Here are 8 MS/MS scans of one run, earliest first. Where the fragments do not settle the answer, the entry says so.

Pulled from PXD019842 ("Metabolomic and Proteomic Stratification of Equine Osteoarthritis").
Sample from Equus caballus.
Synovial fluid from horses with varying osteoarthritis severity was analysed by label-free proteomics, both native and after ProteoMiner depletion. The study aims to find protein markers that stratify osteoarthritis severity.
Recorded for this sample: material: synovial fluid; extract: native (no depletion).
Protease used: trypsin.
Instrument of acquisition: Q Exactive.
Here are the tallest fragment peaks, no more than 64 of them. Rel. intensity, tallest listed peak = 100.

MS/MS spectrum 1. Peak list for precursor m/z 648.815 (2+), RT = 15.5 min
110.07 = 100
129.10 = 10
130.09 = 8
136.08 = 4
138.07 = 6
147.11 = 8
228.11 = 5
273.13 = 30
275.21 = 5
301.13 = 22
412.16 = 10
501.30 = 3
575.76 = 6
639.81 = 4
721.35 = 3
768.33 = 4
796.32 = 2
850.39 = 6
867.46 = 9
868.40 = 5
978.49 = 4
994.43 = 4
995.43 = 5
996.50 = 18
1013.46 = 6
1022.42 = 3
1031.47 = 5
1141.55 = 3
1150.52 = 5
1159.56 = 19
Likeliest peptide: HYEGSTVPEKK and a sodium ion in place of a proton (+21.982 Da), position not fixed by the fragments (confidence 90%)
Protein match: Haptoglobin (LOC100067869, F6XWM5); Location: 272-282; Organism: Equus caballus; Measured neutral mass: 1295.615 Da
Annotated peaks: y(1) = 147.11 | y(2) = 275.21 | y(4) = 501.30 | y(9) = 996.50 | y(10) = 1159.56 | b(2) = 301.13 | b(7) = 796.32 | b(9) = 1022.42 | b(10) = 1150.52 | b(10)++ = 575.76 | y(1)-H2O = 129.10 | y(1)-NH3 = 130.09 | y(9)-H2O = 978.49 | y(10)-H2O = 1141.55 | a(2) = 273.13 | a(7) = 768.33 | a(9) = 994.43 | parent-H2O++ = 639.81 | H immonium = 110.07 | Y immonium = 136.08 | a(9) isotope = 995.43

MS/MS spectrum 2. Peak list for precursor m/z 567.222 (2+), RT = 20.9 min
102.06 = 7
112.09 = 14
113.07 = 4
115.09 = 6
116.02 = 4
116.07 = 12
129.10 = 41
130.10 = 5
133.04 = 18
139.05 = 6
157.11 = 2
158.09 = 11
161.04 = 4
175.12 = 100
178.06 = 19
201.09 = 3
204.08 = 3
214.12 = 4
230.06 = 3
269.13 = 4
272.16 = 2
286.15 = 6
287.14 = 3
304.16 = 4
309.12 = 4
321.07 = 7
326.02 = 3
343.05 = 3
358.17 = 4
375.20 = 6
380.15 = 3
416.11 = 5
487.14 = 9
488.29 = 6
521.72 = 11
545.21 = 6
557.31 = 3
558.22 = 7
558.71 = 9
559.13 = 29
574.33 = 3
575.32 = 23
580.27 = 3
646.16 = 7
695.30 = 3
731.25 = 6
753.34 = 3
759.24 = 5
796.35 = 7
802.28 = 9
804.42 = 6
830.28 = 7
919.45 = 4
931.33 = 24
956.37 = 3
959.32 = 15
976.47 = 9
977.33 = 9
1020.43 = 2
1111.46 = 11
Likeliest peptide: C(cam)C(cam)TDSLAER plus a sodium ion in place of a proton (+21.982 Da), site not determined (confidence 90%)
Protein match: Albumin (ALB, P35747); Location: 499-507; Organism: Equus caballus; Measured neutral mass: 1132.429 Da
Annotated peaks: y(1) = 175.12 | y(2) = 304.16 | y(3) = 375.20 | y(4) = 488.29 | y(5) = 575.32 | b(2) = 321.07 | b(4) = 559.13 | b(5) = 646.16 | b(6) = 759.24 | b(7) = 830.28 | b(8) = 959.32 | y(1)-H2O = 157.11 | y(1)-NH3 = 158.09 | y(2)-H2O = 286.15 | y(2)-NH3 = 287.14 | y(3)-NH3 = 358.17 | y(5)-H2O = 557.31 | y(6)-NH3 = 695.30 | y(7)-NH3 = 796.35 | y(8)-NH3 = 956.37 | a(1) = 133.04 | a(6) = 731.25 | a(7) = 802.28 | a(8) = 931.33 | parent-H2O++ = 558.22 | parent-NH3++ = 558.71 | internal-AE = 201.09 | internal-SLA = 272.16 | E immonium = 102.06 | R-NH3 immonium = 112.09

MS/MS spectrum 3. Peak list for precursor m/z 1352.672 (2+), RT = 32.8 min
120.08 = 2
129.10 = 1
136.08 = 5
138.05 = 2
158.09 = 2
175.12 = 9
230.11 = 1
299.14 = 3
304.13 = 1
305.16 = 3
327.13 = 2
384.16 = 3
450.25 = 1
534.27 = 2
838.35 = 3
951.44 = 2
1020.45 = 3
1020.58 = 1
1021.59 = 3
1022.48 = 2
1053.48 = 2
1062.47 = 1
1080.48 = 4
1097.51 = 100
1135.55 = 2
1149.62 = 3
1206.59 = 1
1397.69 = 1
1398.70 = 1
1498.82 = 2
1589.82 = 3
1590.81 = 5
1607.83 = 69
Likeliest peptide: unknown
Measured neutral mass: 2703.329 Da

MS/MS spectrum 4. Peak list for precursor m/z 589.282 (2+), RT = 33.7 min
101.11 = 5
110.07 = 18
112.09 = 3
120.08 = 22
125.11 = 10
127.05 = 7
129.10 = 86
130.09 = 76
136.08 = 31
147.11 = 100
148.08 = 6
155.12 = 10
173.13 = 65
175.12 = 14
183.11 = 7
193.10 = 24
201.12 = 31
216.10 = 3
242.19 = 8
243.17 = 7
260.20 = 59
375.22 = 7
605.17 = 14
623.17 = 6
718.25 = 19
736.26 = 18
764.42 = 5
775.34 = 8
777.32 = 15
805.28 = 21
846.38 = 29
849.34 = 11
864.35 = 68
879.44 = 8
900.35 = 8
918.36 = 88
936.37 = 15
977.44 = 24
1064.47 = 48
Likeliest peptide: LSISGC(cam)YDLK plus a sodium ion in place of a proton (+21.982 Da), site not determined (confidence 90%)
Protein match: Serpin family A member 1 (SERPINA1, A0A5F5PRE7); Location: 318-327; Organism: Equus caballus; Measured neutral mass: 1176.549 Da
Annotated peaks: y(1) = 147.11 | y(2) = 260.20 | y(6) = 777.32 | y(7) = 864.35 | y(8) = 977.44 | y(9) = 1064.47 | b(2) = 201.12 | b(8) = 918.36 | y(1)-H2O = 129.10 | y(1)-NH3 = 130.09 | y(2)-H2O = 242.19 | y(2)-NH3 = 243.17 | b(2)-H2O = 183.11 | b(8)-H2O = 900.35 | a(2) = 173.13 | K immonium = 101.11 | Y immonium = 136.08

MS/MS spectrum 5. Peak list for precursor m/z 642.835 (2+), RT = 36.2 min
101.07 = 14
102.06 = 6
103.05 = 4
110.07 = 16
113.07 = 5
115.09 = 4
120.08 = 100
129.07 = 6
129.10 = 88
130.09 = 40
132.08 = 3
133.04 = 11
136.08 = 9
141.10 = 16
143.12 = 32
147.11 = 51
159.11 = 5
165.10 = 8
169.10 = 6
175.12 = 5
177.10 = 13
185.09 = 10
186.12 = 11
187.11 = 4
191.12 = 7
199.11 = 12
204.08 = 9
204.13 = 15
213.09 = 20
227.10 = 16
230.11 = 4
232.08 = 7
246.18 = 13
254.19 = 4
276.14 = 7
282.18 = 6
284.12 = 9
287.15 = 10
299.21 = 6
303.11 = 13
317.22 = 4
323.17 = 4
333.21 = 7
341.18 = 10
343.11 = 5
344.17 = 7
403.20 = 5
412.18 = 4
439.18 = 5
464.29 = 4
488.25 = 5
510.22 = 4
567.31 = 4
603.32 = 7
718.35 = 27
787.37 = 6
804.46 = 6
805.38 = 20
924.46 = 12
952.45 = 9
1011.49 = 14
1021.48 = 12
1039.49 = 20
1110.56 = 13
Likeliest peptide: (cam)-FRIEDSFSVK (confidence 65%); alternatively something else (confidence 35%)
Measured neutral mass: 1283.655 Da
Annotated peaks: y(1) = 147.11 | y(2) = 246.18 | y(3) = 333.21 | y(5) = 567.31 | y(8) = 924.46 | b(4) = 603.32 | b(5) = 718.35 | b(6) = 805.38 | b(6)++ = 403.20 | b(7) = 952.45 | b(8) = 1039.49 | y(1)-H2O = 129.10 | y(1)-NH3 = 130.09 | b(2)-NH3 = 344.17 | b(6)-H2O = 787.37 | b(8)-H2O = 1021.48 | a(1) = 177.10 | a(8) = 1011.49 | internal-SV-CO = 159.11 | internal-SV-H2O = 169.10 | internal-SV = 187.11 | E immonium = 102.06 | F immonium = 120.08

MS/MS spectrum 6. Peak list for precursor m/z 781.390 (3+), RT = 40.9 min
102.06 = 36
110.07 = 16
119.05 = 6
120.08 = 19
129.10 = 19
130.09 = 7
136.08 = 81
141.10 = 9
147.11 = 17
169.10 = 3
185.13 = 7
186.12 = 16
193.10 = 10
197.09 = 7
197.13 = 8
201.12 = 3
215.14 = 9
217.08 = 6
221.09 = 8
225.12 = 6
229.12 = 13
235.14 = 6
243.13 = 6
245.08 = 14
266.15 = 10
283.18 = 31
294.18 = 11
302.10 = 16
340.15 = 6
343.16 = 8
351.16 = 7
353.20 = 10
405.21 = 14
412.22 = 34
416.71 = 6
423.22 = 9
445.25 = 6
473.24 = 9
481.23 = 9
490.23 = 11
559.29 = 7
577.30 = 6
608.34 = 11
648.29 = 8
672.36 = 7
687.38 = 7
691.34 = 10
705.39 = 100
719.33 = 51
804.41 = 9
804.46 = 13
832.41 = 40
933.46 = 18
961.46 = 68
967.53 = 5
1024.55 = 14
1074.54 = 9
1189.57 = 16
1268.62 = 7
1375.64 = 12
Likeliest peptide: RPC(cam)FSALELDEGYVPK(cam)EFK (confidence 75%); alternatively something else (confidence 25%)
Measured neutral mass: 2341.148 Da
Annotated peaks: y(1) = 147.11 | y(2) = 294.18 | y(3) = 423.22 | y(4) = 608.34 | y(5) = 705.39 | y(5)++ = 353.20 | y(6) = 804.46 | y(7) = 967.53 | y(8) = 1024.55 | y(9)++ = 577.30 | y(10) = 1268.62 | b(5) = 648.29 | b(6) = 719.33 | b(7) = 832.41 | b(7)++ = 416.71 | b(8) = 961.46 | b(8)++ = 481.23 | b(9) = 1074.54 | b(10) = 1189.57 | b(12) = 1375.64 | y(1)-H2O = 129.10 | y(1)-NH3 = 130.09 | y(3)-H2O = 405.21 | y(5)-H2O = 687.38 | b(6)-H2O++ = 351.16 | a(6) = 691.34 | a(8) = 933.46 | internal-AL = 185.13 | internal-GY-CO = 193.10 | internal-VP = 197.13 | internal-LD-CO = 201.12 | internal-LE-CO = 215.14 | internal-DE-CO = 217.08 | internal-GY = 221.09 | internal-LE-H2O = 225.12 | internal-LD = 229.12 | internal-LE = 243.13 | internal-DE = 245.08 | internal-PK(cam) = 283.18 | internal-DEG = 302.10 | internal-PK(cam)E = 412.22 | internal-PK(cam)EF = 559.29 | E immonium = 102.06 | F immonium = 120.08 | Y immonium = 136.08

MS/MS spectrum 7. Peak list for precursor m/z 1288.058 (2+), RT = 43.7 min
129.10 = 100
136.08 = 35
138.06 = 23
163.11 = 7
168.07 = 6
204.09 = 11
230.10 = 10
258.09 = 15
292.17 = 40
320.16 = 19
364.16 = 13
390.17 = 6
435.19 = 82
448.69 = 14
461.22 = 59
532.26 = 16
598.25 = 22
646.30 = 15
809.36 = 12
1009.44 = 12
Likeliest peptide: (cam)-VYDYYETDEFAIAEYNAPC(cam)GK (confidence 40%); alternatively something else (confidence 60%)
Measured neutral mass: 2574.101 Da
Annotated peaks: y(3) = 364.16 | y(4) = 461.22 | y(5) = 532.26 | y(6) = 646.30 | y(7) = 809.36 | y(9) = 1009.44 | b(2) = 320.16 | b(3) = 435.19 | b(4) = 598.25 | a(1) = 129.10 | a(2) = 292.17 | internal-PC(cam)-CO = 230.10 | internal-PC(cam) = 258.09 | Y immonium = 136.08

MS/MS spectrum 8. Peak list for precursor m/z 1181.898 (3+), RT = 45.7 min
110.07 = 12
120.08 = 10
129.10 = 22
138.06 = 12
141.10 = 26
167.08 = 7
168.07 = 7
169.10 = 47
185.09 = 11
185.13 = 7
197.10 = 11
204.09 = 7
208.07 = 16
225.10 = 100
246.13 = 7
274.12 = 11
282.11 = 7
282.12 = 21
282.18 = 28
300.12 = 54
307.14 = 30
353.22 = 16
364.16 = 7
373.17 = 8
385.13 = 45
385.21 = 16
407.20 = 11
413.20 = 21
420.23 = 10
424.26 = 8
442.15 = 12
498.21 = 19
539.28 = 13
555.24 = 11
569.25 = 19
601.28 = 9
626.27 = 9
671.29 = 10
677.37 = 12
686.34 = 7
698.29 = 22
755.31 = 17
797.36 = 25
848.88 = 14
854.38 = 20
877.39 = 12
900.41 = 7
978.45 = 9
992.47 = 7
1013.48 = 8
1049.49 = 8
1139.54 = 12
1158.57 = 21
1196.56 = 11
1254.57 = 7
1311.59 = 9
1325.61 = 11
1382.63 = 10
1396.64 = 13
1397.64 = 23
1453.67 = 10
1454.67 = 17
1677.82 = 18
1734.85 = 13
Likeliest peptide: SHC(cam)IAEVK(cam)EDDLPSDLPALAADFAEDKEIC(cam)K (confidence 15%); alternatively SHC(cam)IAEVKE(cam)DDLPSDLPALAADFAEDKEIC(cam)K (confidence 10%); alternatively SHC(cam)IAE(cam)VKEDDLPSDLPALAADFAEDKEIC(cam)K (confidence 10%); alternatively SHC(cam)IAEVKEDDLPSDLPALAADFAE(cam)DKEIC(cam)K (confidence 10%); alternatively something else (confidence 55%)
Measured neutral mass: 3542.672 Da
Annotated peaks (top candidate): y(2) = 307.14 | y(3) = 420.23 | y(5) = 677.37 | y(8) = 992.47 | y(9) = 1139.54 | y(10) = 1254.57 | y(11) = 1325.61 | y(12) = 1396.64 | y(15) = 1677.82 | b(2) = 225.10 | b(3) = 385.13 | b(4) = 498.21 | b(5) = 569.25 | b(6) = 698.29 | b(7) = 797.36 | b(11)++ = 671.29 | b(12) = 1454.67 | b(15)++ = 877.39 | y(1)-H2O = 129.10 | a(2) = 197.10 | internal-PA-CO = 141.10 | internal-PS-H2O = 167.08 | internal-PA = 169.10 | internal-PS = 185.09 | internal-IA = 185.13 | internal-C(cam)I-CO = 246.13 | internal-C(cam)I = 274.12 | internal-PSD-H2O = 282.11 | internal-LPA = 282.18 | internal-PSD = 300.12 | internal-PALA = 353.22 | internal-EDK = 373.17 | internal-DLPS = 413.20 | internal-PALAA = 424.26 | internal-PALAAD = 539.28 | H immonium = 110.07 | F immonium = 120.08